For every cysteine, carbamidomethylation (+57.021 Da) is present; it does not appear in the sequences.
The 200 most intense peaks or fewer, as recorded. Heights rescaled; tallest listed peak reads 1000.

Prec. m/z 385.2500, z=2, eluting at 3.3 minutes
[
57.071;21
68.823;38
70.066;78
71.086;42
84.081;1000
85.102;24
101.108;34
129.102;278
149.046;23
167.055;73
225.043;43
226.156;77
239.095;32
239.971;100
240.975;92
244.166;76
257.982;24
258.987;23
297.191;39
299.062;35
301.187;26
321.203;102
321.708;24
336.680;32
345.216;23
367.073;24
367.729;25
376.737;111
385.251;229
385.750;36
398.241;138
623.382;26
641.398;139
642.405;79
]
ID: KTAPKPK
Estimated confidence: weak, 40%
Other candidates: KPAKTPK, very weak, 35%; anything else, very weak, 25%
Measured neutral mass: 768.485 Da
Marked peaks under the best match: 70.066 = immonium P; 84.081 = immonium K-NH3; 101.108 = a1; 129.102 = y1-H2O; 226.156 = y2-H2O; 244.166 = y2; 297.191 = internal APK; 301.187 = b3; 321.203 = y6 2+; 321.708 = y6 2+ isotope; 376.737 = precursor-NH3 2+; 385.251 = precursor 2+; 385.750 = precursor 2+ isotope; 398.241 = b4; 623.382 = b6; 641.398 = y6; 642.405 = y6 isotope

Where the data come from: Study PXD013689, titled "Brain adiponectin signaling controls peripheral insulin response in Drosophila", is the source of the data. The sample is from Drosophila melanogaster. The sample: material: whole larvae lysate; extract: anti-Myc immunoprecipitation. The proteins were cleaved with trypsin. What were the spectra measured on? Q Exactive.